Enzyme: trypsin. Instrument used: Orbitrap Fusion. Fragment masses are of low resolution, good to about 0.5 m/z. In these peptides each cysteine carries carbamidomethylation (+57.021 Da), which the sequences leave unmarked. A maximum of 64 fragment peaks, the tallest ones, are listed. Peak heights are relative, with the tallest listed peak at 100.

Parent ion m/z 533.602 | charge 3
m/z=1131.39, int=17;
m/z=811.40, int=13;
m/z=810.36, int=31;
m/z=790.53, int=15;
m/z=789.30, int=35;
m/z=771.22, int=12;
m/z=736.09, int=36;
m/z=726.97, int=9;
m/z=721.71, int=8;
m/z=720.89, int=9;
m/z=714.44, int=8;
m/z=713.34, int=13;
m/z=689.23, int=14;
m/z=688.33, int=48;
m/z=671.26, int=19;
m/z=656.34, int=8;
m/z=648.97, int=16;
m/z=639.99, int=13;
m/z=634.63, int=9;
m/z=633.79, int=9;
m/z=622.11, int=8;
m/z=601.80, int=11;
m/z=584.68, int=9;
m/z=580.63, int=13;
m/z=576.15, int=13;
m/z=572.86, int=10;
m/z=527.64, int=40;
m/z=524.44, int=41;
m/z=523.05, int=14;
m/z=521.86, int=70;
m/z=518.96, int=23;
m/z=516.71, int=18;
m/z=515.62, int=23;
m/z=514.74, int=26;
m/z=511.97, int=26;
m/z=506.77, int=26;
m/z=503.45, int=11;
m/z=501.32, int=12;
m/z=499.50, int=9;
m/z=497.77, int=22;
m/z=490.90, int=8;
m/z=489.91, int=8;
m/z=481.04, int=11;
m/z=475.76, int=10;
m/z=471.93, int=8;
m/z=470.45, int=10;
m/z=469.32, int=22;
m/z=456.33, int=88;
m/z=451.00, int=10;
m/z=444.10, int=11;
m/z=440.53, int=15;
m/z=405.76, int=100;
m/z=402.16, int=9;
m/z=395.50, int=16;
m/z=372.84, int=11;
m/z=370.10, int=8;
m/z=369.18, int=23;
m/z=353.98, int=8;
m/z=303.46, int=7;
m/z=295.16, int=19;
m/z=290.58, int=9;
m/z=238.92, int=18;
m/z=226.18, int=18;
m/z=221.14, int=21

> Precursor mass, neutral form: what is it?
The calculation (m/z − 1.00728) × 3 returns 1597.784 Da.

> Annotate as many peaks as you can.
469.32 is y4, 713.34 is y6 +DE, 810.36 is y7 +P, 405.76 is y7^2+, 456.33 is y8^2+ +T, 736.09 is y13^2+, 688.33 is b6, 789.30 is b7 +T, 395.50 is b7^2+, 501.32 is b9^2+ +PD, 671.26 is y12^2+ or b6-NH3, 726.97 is b13^2+ or y13-H2O^2+, 527.64 is parent-H2O^3+, 689.23 is b6 13C, 811.40 is y7 13C

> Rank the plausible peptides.
1) KEDVTDTPDEPPKK (confident)